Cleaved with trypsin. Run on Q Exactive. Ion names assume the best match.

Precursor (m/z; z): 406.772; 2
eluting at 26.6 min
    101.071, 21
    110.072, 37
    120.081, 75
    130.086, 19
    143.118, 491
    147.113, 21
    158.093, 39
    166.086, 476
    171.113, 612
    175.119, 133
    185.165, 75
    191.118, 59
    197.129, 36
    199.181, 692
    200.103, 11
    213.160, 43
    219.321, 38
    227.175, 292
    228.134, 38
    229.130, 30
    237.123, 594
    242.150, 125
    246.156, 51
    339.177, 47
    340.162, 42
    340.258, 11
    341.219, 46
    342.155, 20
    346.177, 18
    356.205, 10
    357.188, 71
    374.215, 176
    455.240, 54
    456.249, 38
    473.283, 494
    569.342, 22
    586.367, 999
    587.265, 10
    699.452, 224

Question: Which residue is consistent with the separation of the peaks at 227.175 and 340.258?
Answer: The match is leucine or isoleucine (L/I): gap 113.083, residue mass 113.084.

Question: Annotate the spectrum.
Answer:
  586.367 y(5)
  199.181 a(2)
  473.283 y(4)
  227.175 b(2)
  699.452 y(6)
  374.215 y(3)
  175.119 y(1)
  185.165 int IV-CO
  357.188 y(3)-NH3
  246.156 y(2)
  341.219 int IVQ
  213.160 int IV
  158.093 y(1)-NH3
  228.134 int VQ
  229.130 y(2)-NH3
  569.342 y(5)-NH3
  101.071 imm Q
  340.258 b(3)
  200.103 int QA
  356.205 y(3)-H2O

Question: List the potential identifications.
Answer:
* LLIVQAR, confident

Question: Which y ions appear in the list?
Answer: y1, y2, y3, y4, y5 and y6.

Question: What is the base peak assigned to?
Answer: m/z 586.367: y(5), the last 5 residues (IVQAR), charge 1+.

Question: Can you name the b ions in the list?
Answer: b2 and b3.

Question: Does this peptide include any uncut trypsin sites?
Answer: No, none.